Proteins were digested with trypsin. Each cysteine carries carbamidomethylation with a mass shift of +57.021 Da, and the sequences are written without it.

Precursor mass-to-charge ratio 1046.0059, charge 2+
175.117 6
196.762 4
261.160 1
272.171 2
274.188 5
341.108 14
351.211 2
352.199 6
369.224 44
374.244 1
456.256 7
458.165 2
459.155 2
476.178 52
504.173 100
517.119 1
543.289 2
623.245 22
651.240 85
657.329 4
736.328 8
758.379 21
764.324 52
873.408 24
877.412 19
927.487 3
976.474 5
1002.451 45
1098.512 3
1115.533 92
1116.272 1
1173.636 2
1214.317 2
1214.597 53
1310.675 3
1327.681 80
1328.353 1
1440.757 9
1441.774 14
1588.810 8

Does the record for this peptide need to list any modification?
Yes, it is modified: cyclisation to pyroglutamate on the N-terminus.

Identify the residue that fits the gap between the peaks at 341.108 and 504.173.
Gap 163.065: tyrosine (Y), residue mass 163.063.

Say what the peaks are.
175.117 y1; 272.171 y2; 369.224 y3; 456.256 y4; 543.289 y5; 657.329 y6; 758.379 y7; 873.408 y8; 1002.451 y9; 1115.533 y10; 1214.597 y11; 1327.681 y12; 1440.757 y13; 341.108 b4; 504.173 b5; 651.240 b6; 764.324 b7; 877.412 b8; 976.474 b9; 351.211 y3-H2O; 352.199 y3-NH3; 1098.512 y10-NH3; 1310.675 y12-NH3; 476.178 a5; 623.245 a6; 736.328 a7; 261.160 int. FI; 374.244 int. FIL

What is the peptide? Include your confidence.
[Gln->pyro-Glu]-QDGGYFILVIEDTNSSPPR [99%]

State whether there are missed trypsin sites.
None were missed.

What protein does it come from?
Glucosamine 6-phosphate N-acetyltransferase (SMACR_06815, A0A8S8ZI87), residues 67 to 85.

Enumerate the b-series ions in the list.
b4, b5, b6, b7, b8 and b9.

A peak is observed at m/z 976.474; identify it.
The ion observed at m/z 976.474 is b9. It represents the first 9 residues (QDGGYFILV), charge 1+.